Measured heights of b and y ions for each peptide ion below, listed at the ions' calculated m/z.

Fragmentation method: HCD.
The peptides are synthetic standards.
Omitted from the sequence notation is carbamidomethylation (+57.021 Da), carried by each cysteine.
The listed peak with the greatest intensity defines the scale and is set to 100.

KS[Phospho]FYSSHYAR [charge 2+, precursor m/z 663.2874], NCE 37
175.12,31 y1|246.16,12 y2|296.10,5 b2|317.16,3 y5++|360.67,5 y6++|409.22,17 y3|442.21,8 y7++|515.74,3 y8++|
546.28,18 y4|633.31,29 y5|720.34,64 y6|883.41,56 y7|1030.47,100 y8

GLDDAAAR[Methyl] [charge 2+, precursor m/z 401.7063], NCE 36
171.11,37 b2|189.13,66 y1|260.17,17 y2|286.14,6 b3|331.21,35 y3|402.25,100 y4|517.27,53 y5|632.30,84 y6

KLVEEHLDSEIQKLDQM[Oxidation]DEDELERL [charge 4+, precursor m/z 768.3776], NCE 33
132.10,24 y1|242.19,29 b2|288.20,52 y2|341.25,19 b3|368.70,76 b6++|417.25,43 y3|425.25,14 b7++|470.30,10 b4|
482.76,62 b8++|517.28,14 b13+++|526.27,29 b9++|530.33,62 y4|590.80,67 b10++|593.32,14 b15+++|599.34,38 b5|647.34,24 b11++|
659.37,86 y5|711.37,29 b12++|736.40,86 b6|774.40,100 y6|775.41,48 b13++|824.72,14 y20+++|825.39,52 y13++|885.42,19 b22+++|
903.44,62 y7|943.77,24 y23+++|945.96,14 y15++|981.47,33 y24+++|1018.47,57 y8|1054.00,19 y17++|1111.51,29 y18++|1168.05,10 y19++|
1180.58,14 b10|1408.59,10 y11

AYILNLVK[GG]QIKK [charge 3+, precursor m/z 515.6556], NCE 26
147.11,2 y1|235.11,24 b2|275.21,2 y2|348.19,5 b3|429.28,1 y6++|485.82,2 y7++|542.85,17 y8++|599.39,53 y9++|
655.93,100 y10++|737.46,10 y11++|758.49,3 y5|857.56,2 y6|1084.68,1 y8

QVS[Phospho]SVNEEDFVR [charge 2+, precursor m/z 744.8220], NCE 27
175.12,16 y1|228.13,16 b2|274.19,5 y2|395.13,6 b3|421.26,13 y3|536.28,13 y4|665.33,27 y5|794.37,28 y6|
908.41,100 y7|1007.48,17 y8|1094.51,16 y9|1261.51,33 y10

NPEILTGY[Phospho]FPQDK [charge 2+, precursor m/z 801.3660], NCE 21
147.11,4 y1|212.10,22 b2|262.14,6 y2|341.15,27 b3|454.23,62 b4|487.25,30 y4|567.31,51 b5|634.32,22 y5|
668.36,44 b6|695.82,5 y11++|744.34,30 y12++|877.35,16 y6|934.37,87 y7|968.41,17 b8|1035.42,100 y8|1115.48,18 b9|
1148.50,83 y9|1261.59,25 y10

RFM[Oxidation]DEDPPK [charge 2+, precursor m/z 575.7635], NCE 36
147.11,7 y1|244.17,53 y2|341.22,100 y3|451.21,2 b3|566.24,6 b4|695.28,3 b5|810.31,52 b6|907.36,3 b7

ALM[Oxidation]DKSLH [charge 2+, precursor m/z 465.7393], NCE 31
156.08,100 y1|185.13,33 b2|269.16,11 y2|300.16,2 y5++|332.16,9 b3|356.19,18 y3|373.68,46 y6++|430.22,41 y7++|
447.19,4 b4|484.29,24 y4|575.29,1 b5|599.31,41 y5|662.32,7 b6|746.35,50 y6|775.40,4 b7|859.43,2 y7

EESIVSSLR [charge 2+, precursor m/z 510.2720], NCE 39
175.12,22 y1|259.09,10 b2|288.20,4 y2|346.12,4 b3|375.24,10 y3|462.27,68 y4|561.34,100 y5|674.42,16 y6|
761.45,45 y7|890.49,2 y8